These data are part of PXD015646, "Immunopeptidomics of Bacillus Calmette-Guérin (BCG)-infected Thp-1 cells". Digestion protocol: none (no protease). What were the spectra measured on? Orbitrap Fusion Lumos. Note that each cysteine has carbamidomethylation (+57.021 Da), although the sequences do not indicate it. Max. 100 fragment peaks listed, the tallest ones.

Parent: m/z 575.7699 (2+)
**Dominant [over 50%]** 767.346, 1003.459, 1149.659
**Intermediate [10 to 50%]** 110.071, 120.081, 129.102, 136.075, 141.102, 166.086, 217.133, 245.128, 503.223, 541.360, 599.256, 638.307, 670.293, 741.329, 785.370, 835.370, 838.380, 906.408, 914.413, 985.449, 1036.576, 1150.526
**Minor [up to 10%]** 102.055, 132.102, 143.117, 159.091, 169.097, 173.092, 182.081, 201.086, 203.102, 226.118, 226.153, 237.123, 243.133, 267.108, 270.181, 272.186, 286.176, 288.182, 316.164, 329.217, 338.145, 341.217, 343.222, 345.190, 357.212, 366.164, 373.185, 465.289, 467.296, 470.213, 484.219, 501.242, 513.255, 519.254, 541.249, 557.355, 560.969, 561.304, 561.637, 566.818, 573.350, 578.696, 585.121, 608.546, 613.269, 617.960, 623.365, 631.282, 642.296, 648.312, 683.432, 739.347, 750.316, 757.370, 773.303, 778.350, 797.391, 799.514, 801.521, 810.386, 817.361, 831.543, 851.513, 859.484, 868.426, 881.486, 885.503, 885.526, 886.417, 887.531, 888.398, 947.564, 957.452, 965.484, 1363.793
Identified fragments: {"immonium E": 102.055, "immonium H": 110.071, "immonium F": 120.081, "y1": 166.086, "a2": 217.133, "int. PAG": 226.118, "y2": 237.123, "b2": 245.128, "b3": 316.164, "int. HEA": 338.145, "a4": 345.190, "y3": 366.164, "b4": 373.185, "int. GFQH": 470.213, "b9-H2O²⁺": 484.219, "int. PAGFQ": 501.242, "y4": 503.223, "y5-H2O": 613.269, "y5": 631.282, "int. PAGFQH": 638.307, "b6": 648.312, "a7": 757.370, "y6": 778.350, "b7": 785.370, "y7-H2O": 817.361, "y7": 835.370, "a8": 886.417, "y8-H2O": 888.398, "y8": 906.408, "b8": 914.413, "a9": 957.452, "b9": 985.449, "y9": 1003.459, "p": 1150.526}
Best hit: FPAGFQHEAF [firm, 99%]
Modified residues: none; Chemical formula: C56H71N13O14; Error: +0.8 ppm; Cleavages seen: 9 of 9; From protein: Brain-enriched guanylate kinase-associated protein (BEGAIN, Q9BUH8); Residues: 278-287; Neutral mass: 1149.525 Da